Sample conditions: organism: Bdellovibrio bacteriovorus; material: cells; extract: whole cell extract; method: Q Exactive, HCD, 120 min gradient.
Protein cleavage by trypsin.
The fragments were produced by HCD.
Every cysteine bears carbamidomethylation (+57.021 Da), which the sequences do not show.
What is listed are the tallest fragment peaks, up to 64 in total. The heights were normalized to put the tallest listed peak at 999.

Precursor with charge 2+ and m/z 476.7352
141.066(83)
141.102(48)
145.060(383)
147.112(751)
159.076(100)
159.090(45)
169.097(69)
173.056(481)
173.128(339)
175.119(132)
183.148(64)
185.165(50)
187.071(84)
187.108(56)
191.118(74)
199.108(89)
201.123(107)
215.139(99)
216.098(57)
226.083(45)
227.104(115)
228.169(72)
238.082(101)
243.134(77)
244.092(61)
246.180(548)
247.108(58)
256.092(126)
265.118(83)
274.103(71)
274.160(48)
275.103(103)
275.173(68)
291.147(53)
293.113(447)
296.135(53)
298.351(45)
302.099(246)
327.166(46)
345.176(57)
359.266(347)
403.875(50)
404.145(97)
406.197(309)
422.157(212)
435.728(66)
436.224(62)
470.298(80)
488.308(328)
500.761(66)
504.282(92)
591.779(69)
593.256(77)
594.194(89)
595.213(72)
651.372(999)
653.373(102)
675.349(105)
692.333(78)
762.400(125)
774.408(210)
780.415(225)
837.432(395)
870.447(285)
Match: N[+0.9840]GEYEIVK (confidence 0.99)
Modified residues: deamidation on N1
Elemental formula: C42H65N9O16
Monoisotopic mass: 951.4549 Da
Matched intensity: 65%
Cleavages seen: 7 of 7
Species: Bdellovibrio bacteriovorus
Order not fixed by the main ion series: none
Peaks accounted for: 651.372 -> y5, 147.112 -> y1, 246.180 -> y2, 173.056 -> b2, 293.113 -> internal-EY, 837.432 -> y7, 145.060 -> a2, 359.266 -> y3, 488.308 -> y4, 406.197 -> internal-YEI, 302.099 -> b3, 780.415 -> y6, 422.157 -> internal-EYE, 762.400 -> y6-H2O, 275.103 -> internal-EY-H2O, 159.076 -> internal-GE-CO, 215.139 -> internal-EI-CO, 404.145 -> internal-EYE-H2O, 187.071 -> internal-GE, 265.118 -> internal-EY-CO, 470.298 -> y4-H2O, 243.134 -> internal-EI, 228.169 -> y2-H2O, 274.103 -> a3